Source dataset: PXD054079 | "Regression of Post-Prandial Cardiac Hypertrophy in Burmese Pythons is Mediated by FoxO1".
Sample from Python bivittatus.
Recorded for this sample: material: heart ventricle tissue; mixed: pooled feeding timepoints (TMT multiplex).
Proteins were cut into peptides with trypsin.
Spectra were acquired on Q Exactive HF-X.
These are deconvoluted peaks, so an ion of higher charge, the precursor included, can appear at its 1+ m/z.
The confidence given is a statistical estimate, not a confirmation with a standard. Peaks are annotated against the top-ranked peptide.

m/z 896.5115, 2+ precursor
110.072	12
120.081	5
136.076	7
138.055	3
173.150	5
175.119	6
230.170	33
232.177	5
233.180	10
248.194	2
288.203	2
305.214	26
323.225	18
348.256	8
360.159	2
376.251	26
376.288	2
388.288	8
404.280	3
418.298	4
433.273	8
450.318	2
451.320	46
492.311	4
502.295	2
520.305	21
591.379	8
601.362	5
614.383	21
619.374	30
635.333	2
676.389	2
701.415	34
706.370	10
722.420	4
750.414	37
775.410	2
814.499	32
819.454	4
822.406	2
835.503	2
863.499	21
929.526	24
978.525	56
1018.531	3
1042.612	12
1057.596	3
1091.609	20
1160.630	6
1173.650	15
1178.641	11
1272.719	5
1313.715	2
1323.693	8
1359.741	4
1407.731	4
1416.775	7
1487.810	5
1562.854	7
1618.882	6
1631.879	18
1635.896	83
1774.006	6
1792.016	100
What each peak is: 1792.02 is precursor; 978.53 is b7; 451.32 is y1; 750.41 is b5; 701.42 is y3; 814.50 is y4; 619.37 is b4; 376.25 is b1; 305.21 is cleaved tag; 929.53 is y5; 520.31 is b3; 614.38 is y2; 863.50 is b6; 1091.61 is b8; 1173.65 is y7; 1042.61 is y6; 1178.64 is b9; 433.27 is b2; 348.26 is a1; 591.38 is a4; 1323.69 is b10-H2O; 136.08 is Y immonium; 1416.78 is y10; 1160.63 is b9-H2O; 601.36 is b4-H2O; 1272.72 is y8; 492.31 is a3; 722.42 is a5; 1359.74 is y9; 502.30 is b3-H2O; 360.16 is MID internal; 835.50 is a6
Candidate: [TMTpro]-AGSVMIDISYK[TMTpro] (prob. 99%)
PTMs: a TMTpro tag on the N-terminus and a TMTpro tag on K11
Monoisotopic mass: 1791.0098 Da
Bonds covered: 10 of 10
Organism: Python bivittatus
Order not fixed by the main ion series: none